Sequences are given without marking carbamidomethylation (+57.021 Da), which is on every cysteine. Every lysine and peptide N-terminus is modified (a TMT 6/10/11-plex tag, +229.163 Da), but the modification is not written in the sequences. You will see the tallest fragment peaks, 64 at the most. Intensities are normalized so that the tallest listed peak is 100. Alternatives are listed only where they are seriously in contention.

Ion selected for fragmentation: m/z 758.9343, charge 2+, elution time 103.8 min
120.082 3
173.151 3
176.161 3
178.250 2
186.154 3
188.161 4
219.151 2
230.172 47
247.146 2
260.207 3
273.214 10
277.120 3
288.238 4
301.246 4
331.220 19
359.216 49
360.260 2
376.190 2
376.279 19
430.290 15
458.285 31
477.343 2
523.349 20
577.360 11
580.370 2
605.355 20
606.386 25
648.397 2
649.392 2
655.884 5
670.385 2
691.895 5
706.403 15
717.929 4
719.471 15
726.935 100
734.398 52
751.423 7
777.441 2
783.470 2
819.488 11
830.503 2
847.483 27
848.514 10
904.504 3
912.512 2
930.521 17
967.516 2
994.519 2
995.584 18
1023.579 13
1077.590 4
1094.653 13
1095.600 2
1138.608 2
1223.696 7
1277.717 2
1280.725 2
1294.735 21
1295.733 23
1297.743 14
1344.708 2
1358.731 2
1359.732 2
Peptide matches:
1. EVFELM[+15.9949]FK | 99%
PTMs: oxidation on M6
Calculated mass: 1515.8413 Da
Mass error: +8.4 ppm
Bonds covered: 7 of 7
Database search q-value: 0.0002
From protein: Aspartyl/glutamyl-tRNA(Asn/Gln) amidotransferase subunit B (gatB, B8FXM2)
Location: 394-401
Ions assigned:
120.082 3 imm F
173.151 3 none
176.161 3 none
178.250 2 none
186.154 3 none
188.161 4 none
219.151 2 none
230.172 47 whole tag
247.146 2 none
260.207 3 none
273.214 10 none
277.120 3 none
288.238 4 none
301.246 4 none
331.220 19 a1+
359.216 49 b1+
360.260 2 none
376.190 2 internal-VFE
376.279 19 y1+
430.290 15 a2+
458.285 31 b2+
477.343 2 none
523.349 20 y2+
577.360 11 a3+
580.370 2 none
605.355 20 b3+
606.386 25 y3-CH4SO+
648.397 2 none
649.392 2 none
655.884 5 none
670.385 2 y3+
691.895 5 none
706.403 15 a4+
717.929 4 none
719.471 15 y4-CH4SO+
726.935 100 parent-CH4SO++
734.398 52 b4+
751.423 7 none
777.441 2 none
783.470 2 y4+
819.488 11 a5+
830.503 2 none
847.483 27 b5+
848.514 10 y5-CH4SO+
904.504 3 none
912.512 2 y5+
930.521 17 b6-CH4SO+
967.516 2 none
994.519 2 b6+
995.584 18 y6-CH4SO+
1023.579 13 none
1077.590 4 b7-CH4SO+
1094.653 13 y7-CH4SO+
1095.600 2 none
1138.608 2 none
1223.696 7 none
1277.717 2 none
1280.725 2 none
1294.735 21 none
1295.733 23 none
1297.743 14 none
1344.708 2 none
1358.731 2 none
1359.732 2 none

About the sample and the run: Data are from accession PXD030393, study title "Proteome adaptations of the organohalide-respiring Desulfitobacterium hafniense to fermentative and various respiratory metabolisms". Material from Desulfitobacterium hafniense DCB-2 was analysed. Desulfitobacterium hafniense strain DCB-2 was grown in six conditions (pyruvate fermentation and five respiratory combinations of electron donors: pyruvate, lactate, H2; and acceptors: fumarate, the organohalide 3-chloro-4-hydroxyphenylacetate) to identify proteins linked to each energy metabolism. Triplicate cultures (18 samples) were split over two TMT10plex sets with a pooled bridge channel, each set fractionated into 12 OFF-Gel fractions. Recorded for this sample: strain: DCB-2; material: cells; extract: OFF-Gel peptide fraction; fraction: 02. Digest: trypsin. Which instrument and fragmentation? Orbitrap Fusion Lumos and HCD.